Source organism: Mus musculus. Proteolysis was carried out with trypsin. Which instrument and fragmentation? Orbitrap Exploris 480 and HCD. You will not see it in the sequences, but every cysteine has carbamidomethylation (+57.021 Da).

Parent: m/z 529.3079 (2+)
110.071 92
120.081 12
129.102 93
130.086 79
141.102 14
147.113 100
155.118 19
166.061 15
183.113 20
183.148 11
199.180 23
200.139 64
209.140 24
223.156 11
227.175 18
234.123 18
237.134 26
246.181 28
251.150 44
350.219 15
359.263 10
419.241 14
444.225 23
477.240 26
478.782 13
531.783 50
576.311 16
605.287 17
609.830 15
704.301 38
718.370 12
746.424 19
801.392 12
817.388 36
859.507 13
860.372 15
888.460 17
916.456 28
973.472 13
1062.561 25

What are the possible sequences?
TPLCNILVK (secure)

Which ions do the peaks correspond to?
147.113 -> y1 | 246.181 -> y2 | 359.263 -> y3 | 746.424 -> y6 | 859.507 -> y7 | 478.782 -> y8++ | 129.102 -> y1-H2O | 130.086 -> y1-NH3

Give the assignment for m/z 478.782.
Ion y8++ is the peak at m/z 478.782: the last 8 residues (PLCNILVK), charge 2+.

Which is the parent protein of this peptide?
Protein C-mannosyl-transferase DPY19L1 (Dpy19l1, A6X919), residues 715 to 723.